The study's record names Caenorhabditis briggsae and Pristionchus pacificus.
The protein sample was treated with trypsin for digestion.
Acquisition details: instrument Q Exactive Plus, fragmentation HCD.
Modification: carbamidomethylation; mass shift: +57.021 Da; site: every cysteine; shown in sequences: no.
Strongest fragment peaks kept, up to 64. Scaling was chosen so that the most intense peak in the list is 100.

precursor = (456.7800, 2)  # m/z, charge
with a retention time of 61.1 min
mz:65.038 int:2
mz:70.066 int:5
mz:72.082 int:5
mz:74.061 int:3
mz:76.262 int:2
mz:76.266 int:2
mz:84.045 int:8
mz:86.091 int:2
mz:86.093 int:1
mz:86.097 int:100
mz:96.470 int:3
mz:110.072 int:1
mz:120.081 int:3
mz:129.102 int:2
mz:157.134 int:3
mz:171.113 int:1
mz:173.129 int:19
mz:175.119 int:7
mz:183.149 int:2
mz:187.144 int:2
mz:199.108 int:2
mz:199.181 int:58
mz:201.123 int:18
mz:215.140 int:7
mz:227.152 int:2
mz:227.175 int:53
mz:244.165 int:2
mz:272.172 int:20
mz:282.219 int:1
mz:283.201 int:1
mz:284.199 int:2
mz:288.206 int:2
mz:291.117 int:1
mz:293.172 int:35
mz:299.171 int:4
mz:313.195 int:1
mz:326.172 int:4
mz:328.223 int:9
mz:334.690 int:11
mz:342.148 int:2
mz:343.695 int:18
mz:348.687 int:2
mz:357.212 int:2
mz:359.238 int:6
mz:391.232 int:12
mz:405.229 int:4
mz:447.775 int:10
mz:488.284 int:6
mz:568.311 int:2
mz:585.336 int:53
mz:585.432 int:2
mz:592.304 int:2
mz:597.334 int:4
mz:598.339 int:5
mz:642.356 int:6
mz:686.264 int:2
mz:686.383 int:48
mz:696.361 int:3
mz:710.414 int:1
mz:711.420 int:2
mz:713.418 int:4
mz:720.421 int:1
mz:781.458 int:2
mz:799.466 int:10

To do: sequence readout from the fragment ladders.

The precursor ion (m/z 456.7800, charge 2+) has a neutral mass of 911.545 Da.

Start at 19.018 (water plus a proton) and follow the y series from the C-terminus:
y1 175.119: +156.101 = R
y2 288.206: +113.087 = L/I
y3 359.238: +71.032 = A
y4 488.284: +129.046 = E
y5 585.336: +97.052 = P
y6 686.383: +101.047 = T
y7 799.466: +113.083 = L/I
Difference between MH+ and the last y ion: 113.09 = L/I

In the b series, reading runs from the N-terminus and begins at a proton (1.007):
b2 227.175: +226.168 = possibly L/I + L/I
b3 328.223: +101.048 = T

The matching sequence is ILTPEALR, which has a calculated mass of 911.544 Da. Caveat: nothing in these steps tells L from I.

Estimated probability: 99%
Peaks accounted for: 86.097 is imm(L/I), 199.181 is a2, 585.336 is y5, 227.175 is b2, 686.383 is y6, 293.172 is y5(2+), 343.695 is y6(2+), 391.232 is y7-H2O(2+), 334.690 is y6-H2O(2+), 447.775 is precursor-H2O(2+), 799.466 is y7, 328.223 is b3, 84.045 is imm(E-H2O), 175.119 is y1, 215.140 is int LT, 359.238 is y3, 488.284 is y4, 70.066 is imm(P), 74.061 is imm(T), 288.206 is y2, 199.108 is int TP, 781.458 is y7-H2O, 568.311 is y5-NH3, 187.144 is int LT-CO, 171.113 is int TP-CO